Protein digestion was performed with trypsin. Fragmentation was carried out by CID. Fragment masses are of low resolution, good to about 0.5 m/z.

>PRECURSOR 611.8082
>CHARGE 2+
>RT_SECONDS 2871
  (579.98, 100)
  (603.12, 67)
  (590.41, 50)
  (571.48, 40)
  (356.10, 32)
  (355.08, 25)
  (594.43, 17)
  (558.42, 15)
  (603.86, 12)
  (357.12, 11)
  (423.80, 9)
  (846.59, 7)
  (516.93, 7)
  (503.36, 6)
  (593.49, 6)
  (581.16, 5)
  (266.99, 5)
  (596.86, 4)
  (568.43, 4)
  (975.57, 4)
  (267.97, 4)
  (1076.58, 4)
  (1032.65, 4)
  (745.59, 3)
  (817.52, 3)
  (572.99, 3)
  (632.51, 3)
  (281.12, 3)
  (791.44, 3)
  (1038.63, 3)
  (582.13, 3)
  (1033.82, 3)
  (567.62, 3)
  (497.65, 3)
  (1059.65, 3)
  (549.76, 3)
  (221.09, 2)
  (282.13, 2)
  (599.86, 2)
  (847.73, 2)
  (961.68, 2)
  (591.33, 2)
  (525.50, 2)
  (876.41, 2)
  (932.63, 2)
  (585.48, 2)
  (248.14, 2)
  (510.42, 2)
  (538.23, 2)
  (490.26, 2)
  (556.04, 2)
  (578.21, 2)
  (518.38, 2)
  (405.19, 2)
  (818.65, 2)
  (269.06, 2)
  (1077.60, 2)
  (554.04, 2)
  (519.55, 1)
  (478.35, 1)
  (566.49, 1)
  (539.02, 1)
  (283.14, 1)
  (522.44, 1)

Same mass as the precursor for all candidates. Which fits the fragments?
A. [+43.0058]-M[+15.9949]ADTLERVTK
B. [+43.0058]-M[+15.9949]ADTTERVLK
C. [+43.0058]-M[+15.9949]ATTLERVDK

It's A: [+43.0058]-M[+15.9949]ADTLERVTK. Looking at matched b and y ions, we get 15 for A, 9 for B and 5 for C.

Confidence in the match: high
Assigned peaks:
423.80,y7²⁺
503.36,y4
516.93,y9²⁺
591.33,b5
603.12,prec-H2O²⁺
632.51,y5
745.59,y6
846.59,y7
847.73,y7 iso1
876.41,b7
961.68,y8
975.57,b8
1032.65,y9
1033.82,y9 iso1
1059.65,b9-NH3
1076.58,b9
1077.60,b9 iso1